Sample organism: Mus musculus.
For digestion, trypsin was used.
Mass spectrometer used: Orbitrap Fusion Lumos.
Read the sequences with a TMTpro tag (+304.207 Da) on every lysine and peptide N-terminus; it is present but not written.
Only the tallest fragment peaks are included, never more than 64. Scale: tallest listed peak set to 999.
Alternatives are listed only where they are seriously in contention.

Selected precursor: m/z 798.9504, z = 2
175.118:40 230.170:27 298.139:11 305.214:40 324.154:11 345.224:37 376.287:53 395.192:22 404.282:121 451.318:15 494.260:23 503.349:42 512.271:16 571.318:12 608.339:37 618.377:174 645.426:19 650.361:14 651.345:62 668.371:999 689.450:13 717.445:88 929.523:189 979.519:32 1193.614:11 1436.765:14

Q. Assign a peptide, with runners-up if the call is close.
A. VVDVPDPPEAVR (confident, 99%)

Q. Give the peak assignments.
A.
* 175.118 = y1
* 298.139 = internal PEA
* 305.214 = cleaved tag
* 324.154 = internal PPE
* 345.224 = y3
* 376.287 = a1
* 395.192 = internal PPEA
* 404.282 = b1
* 494.260 = internal PPEAV
* 503.349 = b2
* 571.318 = y5
* 618.377 = b3
* 650.361 = y6-18
* 651.345 = y6-17
* 668.371 = y6
* 689.450 = a4
* 717.445 = b4
* 929.523 = b6
* 979.519 = y9
* 1193.614 = y11

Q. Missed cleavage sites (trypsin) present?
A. No site was missed.